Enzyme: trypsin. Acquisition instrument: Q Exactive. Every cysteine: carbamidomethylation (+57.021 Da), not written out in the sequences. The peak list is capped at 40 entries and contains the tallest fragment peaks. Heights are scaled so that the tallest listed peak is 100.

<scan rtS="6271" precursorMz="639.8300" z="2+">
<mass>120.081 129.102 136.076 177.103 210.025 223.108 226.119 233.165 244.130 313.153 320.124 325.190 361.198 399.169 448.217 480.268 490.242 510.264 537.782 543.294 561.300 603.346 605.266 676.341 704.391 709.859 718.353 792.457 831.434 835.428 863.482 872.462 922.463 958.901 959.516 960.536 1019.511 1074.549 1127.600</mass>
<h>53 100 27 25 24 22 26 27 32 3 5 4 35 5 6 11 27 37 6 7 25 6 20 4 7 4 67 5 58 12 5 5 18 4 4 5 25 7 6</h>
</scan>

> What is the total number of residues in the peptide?
The peptide has 10 residues.

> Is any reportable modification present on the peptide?
No reportable modification.

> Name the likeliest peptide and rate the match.
- GFDKIIDEWR (prob. 0.99)

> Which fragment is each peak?
120.081 imm. F | 177.103 a2 | 244.130 internal DK | 320.124 b3 | 361.198 y2 | 448.217 b4 | 480.268 y7^2 | 490.242 y3 | 537.782 y8^2 | 543.294 b5-H2O | 561.300 b5 | 605.266 y4 | 718.353 y5 | 831.434 y6 | 959.516 y7 | 1074.549 y8

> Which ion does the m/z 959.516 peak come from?
m/z 959.516 is assigned as y7, that is, the last 7 residues (KIIDEWR), charge 1+.